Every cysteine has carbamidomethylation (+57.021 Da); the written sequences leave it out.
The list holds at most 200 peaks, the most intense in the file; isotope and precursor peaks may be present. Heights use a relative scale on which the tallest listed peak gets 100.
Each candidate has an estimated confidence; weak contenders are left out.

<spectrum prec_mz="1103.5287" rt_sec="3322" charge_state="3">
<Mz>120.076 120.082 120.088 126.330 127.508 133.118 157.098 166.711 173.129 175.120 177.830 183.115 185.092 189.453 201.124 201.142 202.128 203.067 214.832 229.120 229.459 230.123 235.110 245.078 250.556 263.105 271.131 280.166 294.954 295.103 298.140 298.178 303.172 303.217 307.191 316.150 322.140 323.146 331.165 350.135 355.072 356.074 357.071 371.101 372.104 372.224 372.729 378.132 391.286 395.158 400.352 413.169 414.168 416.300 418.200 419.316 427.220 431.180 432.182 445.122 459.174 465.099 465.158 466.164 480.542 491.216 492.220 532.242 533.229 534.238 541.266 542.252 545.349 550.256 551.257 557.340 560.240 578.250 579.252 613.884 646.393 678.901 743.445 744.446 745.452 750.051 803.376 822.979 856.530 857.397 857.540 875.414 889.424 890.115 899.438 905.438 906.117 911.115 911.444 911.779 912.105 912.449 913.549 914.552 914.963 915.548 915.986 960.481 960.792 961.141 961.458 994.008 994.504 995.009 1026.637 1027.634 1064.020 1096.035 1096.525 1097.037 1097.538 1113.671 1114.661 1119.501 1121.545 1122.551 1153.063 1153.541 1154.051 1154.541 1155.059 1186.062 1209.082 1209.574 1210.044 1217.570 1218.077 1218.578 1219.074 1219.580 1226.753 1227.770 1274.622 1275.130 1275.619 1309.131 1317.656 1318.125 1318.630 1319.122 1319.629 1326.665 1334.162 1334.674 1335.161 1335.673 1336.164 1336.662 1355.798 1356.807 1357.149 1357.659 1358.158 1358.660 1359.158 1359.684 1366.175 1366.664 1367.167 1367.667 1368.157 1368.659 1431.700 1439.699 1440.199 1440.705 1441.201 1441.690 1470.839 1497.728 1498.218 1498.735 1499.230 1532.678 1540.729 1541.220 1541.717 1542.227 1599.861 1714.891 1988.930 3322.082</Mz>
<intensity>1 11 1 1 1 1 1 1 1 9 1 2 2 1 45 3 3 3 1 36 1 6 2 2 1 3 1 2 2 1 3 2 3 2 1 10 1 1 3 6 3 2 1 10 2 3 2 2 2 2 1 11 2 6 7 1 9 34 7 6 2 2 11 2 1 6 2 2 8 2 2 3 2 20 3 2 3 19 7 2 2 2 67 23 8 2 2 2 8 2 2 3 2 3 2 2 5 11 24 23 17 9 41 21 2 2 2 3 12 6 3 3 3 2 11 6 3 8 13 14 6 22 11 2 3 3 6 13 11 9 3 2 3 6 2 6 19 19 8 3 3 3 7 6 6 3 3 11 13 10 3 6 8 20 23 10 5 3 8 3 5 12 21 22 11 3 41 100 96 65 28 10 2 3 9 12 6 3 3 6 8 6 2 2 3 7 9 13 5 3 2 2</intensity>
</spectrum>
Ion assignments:
- 175.120: y1
- 303.217: y2
- 416.300: y3
- 545.349: y4
- 646.393: y5
- 743.445: y6
- 372.224: y6^2
- 856.530: y7
- 913.549: y8
- 1026.637: y9
- 1113.671: y10
- 557.340: y10^2
- 1226.753: y11
- 613.884: y11^2
- 1355.798: y12
- 1470.839: y13
- 1599.861: y14
- 1714.891: y15
- 914.963: y16^2
- 994.008: y18^2
- 1096.035: y20^2
- 1153.063: y21^2
- 1217.570: y22^2
- 1317.656: y24^2
- 1366.175: y25^2
- 1439.699: y26^2
- 1540.729: y28^2
- 229.120: b2
- 316.150: b3
- 431.180: b4
- 578.250: b5
- 875.414: b8
- 1209.082: y22-NH3^2
- 1309.131: y24-NH3^2
- 1334.162: y25-CH4SO^2
- 1357.659: y25-NH3^2
- 298.140: b3-H2O
- 413.169: b4-H2O
- 560.240: b5-H2O
- 857.397: b8-H2O
- 201.124: a2
- 550.256: a5
- 157.098: internal PS-CO
- 185.092: internal PS
- 203.067: internal SD
- 235.110: internal DF-CO
- 245.078: internal DE
- 263.105: internal DF
- 280.166: internal PSL-H2O
- 298.178: internal PSL
- 350.135: internal SDF
- 427.220: internal PSLE
- 541.266: internal PSLEN
- 120.082: imm F
- 202.128: a2 iso1
- 230.123: b2 iso1
- 372.729: y6^2 iso1
- 414.168: b4-H2O iso1
- 432.182: b4 iso1
- 551.257: a5 iso1
- 579.252: b5 iso1
- 744.446: y6 iso1
- 745.452: y6 iso2
- 857.540: y7 iso1
- 914.552: y8 iso1
- 915.548: y8 iso2
- 994.504: y18^2 iso1
- 995.009: y18^2 iso2
- 1027.634: y9 iso1
- 1209.574: y22-NH3^2 iso1
- 1334.674: y25-CH4SO^2 iso1
- 1356.807: y12 iso1
- 1358.158: y25-NH3^2 iso1
- 1358.660: y25-NH3^2 iso2
- 1359.158: y25-NH3^2 iso3
- 1440.199: y26^2 iso1
- 1440.705: y26^2 iso2
- 1441.201: y26^2 iso3
- 1541.220: y28^2 iso1
- 1541.717: y28^2 iso2
- 1542.227: y28^2 iso3
Top hit: DLSDFPSLENGM(ox)GTNDEDELSLGLPTELKR
P(correct): 99%
PTMs: oxidation on M12 | Elemental formula: C139H222N36O55S | Precursor mass error: +7.3 ppm | Share of listed intensity explained: 48% | Cleavages seen: 25 of 29 | Measured neutral mass: 3307.564 Da | Residues the ladder does not order: D1-L2, S7-L8, G11-M12, G13-T14

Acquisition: Taxonomy: Homo sapiens. Digestion protease: trypsin. MS2 fragmentation method: HCD.